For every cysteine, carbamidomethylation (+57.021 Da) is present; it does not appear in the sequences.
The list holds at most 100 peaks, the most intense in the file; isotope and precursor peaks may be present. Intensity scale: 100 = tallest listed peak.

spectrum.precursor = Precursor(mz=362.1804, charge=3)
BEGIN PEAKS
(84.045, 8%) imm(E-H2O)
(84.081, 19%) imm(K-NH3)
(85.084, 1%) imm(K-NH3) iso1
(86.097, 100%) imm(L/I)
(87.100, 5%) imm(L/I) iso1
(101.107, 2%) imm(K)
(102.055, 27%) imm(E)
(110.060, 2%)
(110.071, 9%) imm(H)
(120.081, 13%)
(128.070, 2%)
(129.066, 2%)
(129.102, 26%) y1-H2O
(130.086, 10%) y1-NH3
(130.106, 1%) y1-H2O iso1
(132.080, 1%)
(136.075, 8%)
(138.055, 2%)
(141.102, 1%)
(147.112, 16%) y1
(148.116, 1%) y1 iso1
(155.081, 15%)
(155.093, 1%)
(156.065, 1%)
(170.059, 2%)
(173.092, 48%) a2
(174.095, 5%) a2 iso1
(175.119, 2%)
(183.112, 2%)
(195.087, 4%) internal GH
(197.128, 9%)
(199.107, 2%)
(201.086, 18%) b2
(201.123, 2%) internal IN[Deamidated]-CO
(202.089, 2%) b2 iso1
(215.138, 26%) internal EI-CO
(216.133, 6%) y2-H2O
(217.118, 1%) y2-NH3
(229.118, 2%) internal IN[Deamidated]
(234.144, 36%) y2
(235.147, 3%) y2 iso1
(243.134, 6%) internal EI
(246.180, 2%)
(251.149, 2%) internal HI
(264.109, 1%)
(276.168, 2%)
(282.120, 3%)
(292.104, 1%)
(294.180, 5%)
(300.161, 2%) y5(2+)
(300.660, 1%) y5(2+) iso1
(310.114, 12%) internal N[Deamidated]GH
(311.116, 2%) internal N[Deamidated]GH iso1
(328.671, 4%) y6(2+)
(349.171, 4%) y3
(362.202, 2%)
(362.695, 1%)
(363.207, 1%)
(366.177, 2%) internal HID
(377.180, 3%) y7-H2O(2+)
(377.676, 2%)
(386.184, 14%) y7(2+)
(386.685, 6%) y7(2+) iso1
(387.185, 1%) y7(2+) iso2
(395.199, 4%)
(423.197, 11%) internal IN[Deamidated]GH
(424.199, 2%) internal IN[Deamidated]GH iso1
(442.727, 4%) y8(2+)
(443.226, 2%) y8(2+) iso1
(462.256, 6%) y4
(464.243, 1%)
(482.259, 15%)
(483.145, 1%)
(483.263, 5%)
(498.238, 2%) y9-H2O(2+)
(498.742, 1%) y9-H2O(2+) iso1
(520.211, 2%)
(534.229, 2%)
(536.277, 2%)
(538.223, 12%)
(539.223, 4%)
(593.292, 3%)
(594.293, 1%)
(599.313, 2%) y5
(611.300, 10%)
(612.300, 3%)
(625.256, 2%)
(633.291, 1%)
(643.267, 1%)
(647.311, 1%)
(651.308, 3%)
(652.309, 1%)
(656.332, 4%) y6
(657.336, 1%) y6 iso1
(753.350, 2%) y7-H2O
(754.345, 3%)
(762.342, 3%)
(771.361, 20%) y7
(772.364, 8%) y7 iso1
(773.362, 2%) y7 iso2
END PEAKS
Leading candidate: AEIN[Deamidated]GHIDSK
Certainty: almost certain
PTMs: deamidation on N4
Share of listed intensity explained: 76%
Bonds covered: 8 of 9
Protein: Histone-lysine N-methyltransferase 2D (KMT2D, O14686)
Protein positions: 4485-4494
Protein's organism: Homo sapiens
Neutral mass: 1083.519 Da

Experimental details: The sample was sourced from Homo sapiens. The sample: strain: K562; treatment: none (nuclear proteome); extract: nuclear extract, FASP digest; method: label-free, SAX fractionation; fraction: SAX pH 8. Enzyme used for proteolysis: trypsin. The spectra were recorded with HCD fragmentation.